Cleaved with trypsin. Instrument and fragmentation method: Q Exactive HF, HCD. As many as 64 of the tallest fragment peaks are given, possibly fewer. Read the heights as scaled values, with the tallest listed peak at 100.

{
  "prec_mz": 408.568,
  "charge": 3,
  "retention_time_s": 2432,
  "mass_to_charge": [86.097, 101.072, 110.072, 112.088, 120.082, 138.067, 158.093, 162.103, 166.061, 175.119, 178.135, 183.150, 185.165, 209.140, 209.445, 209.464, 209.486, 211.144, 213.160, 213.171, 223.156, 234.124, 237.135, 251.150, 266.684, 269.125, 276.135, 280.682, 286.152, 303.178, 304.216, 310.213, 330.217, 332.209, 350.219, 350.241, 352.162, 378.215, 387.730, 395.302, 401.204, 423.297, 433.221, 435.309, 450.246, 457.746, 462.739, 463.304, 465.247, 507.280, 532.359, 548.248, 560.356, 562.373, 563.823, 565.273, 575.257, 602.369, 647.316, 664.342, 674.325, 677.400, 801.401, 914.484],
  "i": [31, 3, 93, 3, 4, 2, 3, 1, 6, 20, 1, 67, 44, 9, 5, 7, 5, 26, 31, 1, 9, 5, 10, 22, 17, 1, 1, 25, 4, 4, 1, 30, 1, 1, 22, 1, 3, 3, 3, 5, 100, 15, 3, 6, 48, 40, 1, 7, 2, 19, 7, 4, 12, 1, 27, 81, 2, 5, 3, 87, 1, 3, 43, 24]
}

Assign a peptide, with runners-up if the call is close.
PLVLHVDFQR
P(correct): 0.99

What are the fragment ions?
immonium L/I: 86.097
immonium Q: 101.072
immonium H: 110.072
immonium R-NH3: 112.088
immonium F: 120.082
y1-NH3: 158.093
y1: 175.119
a2: 183.150
internal-LV-CO: 185.165
internal-HV-CO: 209.140
b2: 211.144
internal-LV: 213.160
internal-LH-CO: 223.156
internal-HV: 237.135
internal-LH: 251.150
internal-FQ: 276.135
b5(2+): 280.682
y2-NH3: 286.152
y2: 303.178
b3: 310.213
b6(2+): 330.217
internal-VLH: 350.219
internal-HVD: 352.162
b7(2+): 387.730
a4: 395.302
y6(2+): 401.204
b4: 423.297
y3-NH3: 433.221
y3: 450.246
y7(2+): 457.746
internal-LVLH: 463.304
internal-LHVD: 465.247
y8(2+): 507.280
a5: 532.359
y4-NH3: 548.248
b5: 560.356
y9(2+): 563.823
y4: 565.273
y5-NH3: 647.316
y5: 664.342
y6: 801.401
y7: 914.484

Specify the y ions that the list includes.
y1, y2, y3, y4, y5, y6, y7, y8 and y9.

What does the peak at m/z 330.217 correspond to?
m/z 330.217 is assigned as b6(2+), that is, the first 6 residues (PLVLHV), charge 2+.